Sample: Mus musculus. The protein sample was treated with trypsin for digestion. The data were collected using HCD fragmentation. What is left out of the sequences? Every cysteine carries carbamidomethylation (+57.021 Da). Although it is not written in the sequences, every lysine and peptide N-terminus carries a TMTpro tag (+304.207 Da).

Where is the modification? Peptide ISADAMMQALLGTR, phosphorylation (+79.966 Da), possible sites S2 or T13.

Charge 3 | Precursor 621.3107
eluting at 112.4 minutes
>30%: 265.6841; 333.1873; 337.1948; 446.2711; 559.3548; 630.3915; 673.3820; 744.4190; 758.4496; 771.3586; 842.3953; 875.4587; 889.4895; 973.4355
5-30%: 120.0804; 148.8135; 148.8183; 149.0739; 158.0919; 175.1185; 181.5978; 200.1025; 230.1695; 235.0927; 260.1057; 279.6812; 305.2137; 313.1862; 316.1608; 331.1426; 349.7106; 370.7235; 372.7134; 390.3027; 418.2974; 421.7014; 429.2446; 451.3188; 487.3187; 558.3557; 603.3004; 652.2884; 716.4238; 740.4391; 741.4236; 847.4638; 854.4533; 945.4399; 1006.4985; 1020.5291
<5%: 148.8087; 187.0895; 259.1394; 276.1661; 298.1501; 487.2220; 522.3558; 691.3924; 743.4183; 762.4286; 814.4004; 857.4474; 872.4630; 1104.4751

Judged by y6+ at 630.3915, y7+ at 758.4496 and b5+ at 842.3953, the fit is to S2 and not to T13. The site of modification is S2; the peptide is IS(+79.97)ADAMMQALLGTR.

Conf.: 0.99
Fragment annotation: [(175.1185, "y1+"), (276.1661, "y2+"), (333.1873, "y3+"), (446.2711, "y4+"), (559.3548, "y5+"), (630.3915, "y6+"), (758.4496, "y7+"), (889.4895, "y8+"), (1020.5291, "y9+"), (418.2974, "b1+"), (771.3586, "b4+"), (842.3953, "b5+"), (973.4355, "b6+"), (1104.4751, "b7+"), (158.0919, "y1-NH3+"), (259.1394, "y2-NH3+"), (316.1608, "y3-NH3+"), (429.2446, "y4-NH3+"), (740.4391, "y7-H2O+"), (741.4236, "y7-NH3+"), (370.7235, "y7-H2O++"), (872.4630, "y8-NH3+"), (487.3187, "b2-H3PO4+"), (558.3557, "b3-H3PO4+"), (673.3820, "b4-H3PO4+"), (744.4190, "b5-H3PO4+"), (875.4587, "b6-H3PO4+"), (1006.4985, "b7-H3PO4+"), (390.3027, "a1+"), (814.4004, "a5+"), (945.4399, "a6+"), (200.1025, "internal-QA"), (260.1057, "internal-MQ"), (313.1862, "internal-QAL"), (331.1426, "internal-MQA"), (305.2137, "intact tag")]